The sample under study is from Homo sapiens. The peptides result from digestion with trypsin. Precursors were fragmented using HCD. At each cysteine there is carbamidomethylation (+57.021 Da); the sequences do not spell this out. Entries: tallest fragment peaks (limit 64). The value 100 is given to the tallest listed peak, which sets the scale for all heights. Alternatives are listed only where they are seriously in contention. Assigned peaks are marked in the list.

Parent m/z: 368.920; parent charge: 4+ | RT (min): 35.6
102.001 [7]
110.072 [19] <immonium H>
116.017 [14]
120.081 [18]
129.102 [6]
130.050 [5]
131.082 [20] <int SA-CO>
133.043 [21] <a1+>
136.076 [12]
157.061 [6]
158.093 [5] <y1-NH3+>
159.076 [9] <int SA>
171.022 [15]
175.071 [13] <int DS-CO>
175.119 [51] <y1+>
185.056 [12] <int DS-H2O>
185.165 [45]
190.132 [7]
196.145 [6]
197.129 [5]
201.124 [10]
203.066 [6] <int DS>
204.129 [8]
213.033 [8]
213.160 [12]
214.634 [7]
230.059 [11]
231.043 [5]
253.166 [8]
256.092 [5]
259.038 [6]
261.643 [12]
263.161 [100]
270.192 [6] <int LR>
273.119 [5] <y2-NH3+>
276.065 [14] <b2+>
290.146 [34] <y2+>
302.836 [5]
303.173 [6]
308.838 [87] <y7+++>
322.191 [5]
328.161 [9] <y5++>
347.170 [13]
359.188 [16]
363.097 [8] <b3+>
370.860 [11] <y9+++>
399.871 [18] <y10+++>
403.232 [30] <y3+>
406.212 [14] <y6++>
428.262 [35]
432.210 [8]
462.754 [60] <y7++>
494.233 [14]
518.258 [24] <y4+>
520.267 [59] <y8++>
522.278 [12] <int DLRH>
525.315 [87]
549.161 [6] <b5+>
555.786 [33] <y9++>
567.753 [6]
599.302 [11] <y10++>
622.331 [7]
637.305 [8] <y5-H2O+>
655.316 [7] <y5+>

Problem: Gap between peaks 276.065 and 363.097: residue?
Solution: The two peaks differ by 87.032; this matches serine (S), residue mass 87.032.

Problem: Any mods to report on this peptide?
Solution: No, there is none to report.

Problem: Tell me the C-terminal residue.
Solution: Arginine, symbol R.

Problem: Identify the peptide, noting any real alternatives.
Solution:
#1 CDSADLRHDIDR [confident]

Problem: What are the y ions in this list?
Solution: y1, y2, y3, y4, y5, y6, y7, y8, y9 and y10.

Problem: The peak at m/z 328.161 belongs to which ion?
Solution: The ion y5++ accounts for m/z 328.161: the last 5 residues (HDIDR), charge 2+.

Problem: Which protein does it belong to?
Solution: Bcl-2-associated transcription factor 1 (BCLAF1, Q9NYF8), residues 688 to 699.